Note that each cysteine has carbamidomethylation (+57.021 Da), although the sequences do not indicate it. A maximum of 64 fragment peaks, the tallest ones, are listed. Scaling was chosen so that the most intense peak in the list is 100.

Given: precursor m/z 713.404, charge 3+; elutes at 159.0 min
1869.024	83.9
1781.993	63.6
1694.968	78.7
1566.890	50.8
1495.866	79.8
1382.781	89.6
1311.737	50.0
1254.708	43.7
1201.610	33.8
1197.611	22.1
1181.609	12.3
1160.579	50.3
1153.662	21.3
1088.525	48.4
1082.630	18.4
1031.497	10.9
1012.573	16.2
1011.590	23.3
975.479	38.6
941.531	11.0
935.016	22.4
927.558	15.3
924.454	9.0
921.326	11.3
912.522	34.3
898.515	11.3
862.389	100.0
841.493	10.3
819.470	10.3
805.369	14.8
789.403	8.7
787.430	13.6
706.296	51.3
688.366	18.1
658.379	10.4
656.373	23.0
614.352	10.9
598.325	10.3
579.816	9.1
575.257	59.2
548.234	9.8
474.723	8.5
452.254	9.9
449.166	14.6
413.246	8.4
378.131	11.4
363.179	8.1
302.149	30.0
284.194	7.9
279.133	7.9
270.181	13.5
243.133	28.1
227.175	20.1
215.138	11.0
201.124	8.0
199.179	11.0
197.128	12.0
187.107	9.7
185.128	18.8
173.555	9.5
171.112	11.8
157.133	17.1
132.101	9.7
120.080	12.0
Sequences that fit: {"VGISSGAALAGTAAVAARPELAGK": "confident, 99%"}
Chemical formula: C92H160N28O30 | Monoisotopic mass: 2137.1855 Da | Matched intensity: 52% | Bond coverage: 15 of 23 | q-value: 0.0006 | Measured neutral mass: 2137.190 Da | Residues whose order the peaks leave open: V1-I3, A17-R18, P19-K24
What each peak is:
157.133  int(AL-CO)
171.112  int(GI)
185.128  int(AL)
187.107  y2-NH3
201.124  int(IS)
215.138  int(EL-CO)
243.133  int(EL)
270.181  b3
614.352  y6
656.373  y14++
819.470  y18++
841.493  y8
912.522  y9
935.016  y21++
1011.590  y10
1082.630  y11
1153.662  y12
1254.708  y13
1311.737  y14
1382.781  y15
1495.866  y16
1566.890  y17
1694.968  y19
1781.993  y20
1869.024  y21

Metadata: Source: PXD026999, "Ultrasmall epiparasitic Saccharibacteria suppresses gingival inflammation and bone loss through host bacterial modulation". Sample organism: Schaalia odontolytica. Conditions of this sample: material: cell wall; medium: brain heart infusion (BHI) broth; time: 24 h growth; extract: mutanolysin-released cell wall proteins. Proteins were digested with trypsin. The data come from Orbitrap Fusion.